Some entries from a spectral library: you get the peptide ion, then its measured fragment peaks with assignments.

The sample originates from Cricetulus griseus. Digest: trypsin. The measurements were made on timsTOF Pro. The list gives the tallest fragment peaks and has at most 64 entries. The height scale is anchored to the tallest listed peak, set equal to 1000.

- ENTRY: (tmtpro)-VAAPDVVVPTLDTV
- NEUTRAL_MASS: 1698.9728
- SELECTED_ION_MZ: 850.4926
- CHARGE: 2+
| M/Z | relative abundance | assignment |
| --- | --- | --- |
| 144.069 | 107 |  |
| 153.103 | 34 |  |
| 154.053 | 35 |  |
| 171.114 | 374 |  |
| 173.147 | 31 |  |
| 179.167 | 36 |  |
| 181.098 | 400 |  |
| 183.150 | 36 |  |
| 187.146 | 133 |  |
| 197.130 | 77 | VP internal |
| 199.105 | 148 |  |
| 213.087 | 110 | PD internal |
| 219.139 | 53 |  |
| 253.244 | 487 |  |
| 255.249 | 449 |  |
| 259.263 | 542 |  |
| 261.272 | 396 |  |
| 265.285 | 457 |  |
| 283.204 | 32 |  |
| 294.182 | 47 |  |
| 309.158 | 57 |  |
| 312.175 | 35 |  |
| 330.160 | 36 |  |
| 337.246 | 39 |  |
| 369.200 | 51 |  |
| 404.282 | 83 | b1 |
| 409.205 | 30 |  |
| 411.239 | 33 |  |
| 427.220 | 237 | PTLD internal |
| 475.320 | 97 | b2 |
| 482.262 | 39 |  |
| 492.276 | 29 |  |
| 510.260 | 174 |  |
| 514.766 | 63 |  |
| 528.271 | 171 |  |
| 538.304 | 36 |  |
| 546.356 | 547 | b3 |
| 548.288 | 47 | y5 |
| 571.304 | 30 |  |
| 627.333 | 149 | y6-H2O |
| 628.351 | 36 |  |
| 636.321 | 40 |  |
| 645.346 | 886 | y6 |
| 659.400 | 31 |  |
| 679.339 | 67 |  |
| 712.938 | 28 |  |
| 744.418 | 108 | y7 |
| 758.436 | 750 | b5 |
| 830.522 | 34 |  |
| 852.467 | 57 |  |
| 856.500 | 30 |  |
| 857.509 | 941 | b6 |
| 928.582 | 33 | a7 |
| 956.576 | 1000 | b7 |
| 1001.535 | 41 |  |
| 1027.647 | 62 | a8 |
| 1028.482 | 38 |  |
| 1054.640 | 46 |  |
| 1055.642 | 925 | b8 |
| 1141.592 | 32 |  |
| 1181.518 | 32 |  |
| 1462.599 | 37 |  |
| 1696.893 | 113 |  |
| 1697.896 | 206 |  |
Confidence: 0.99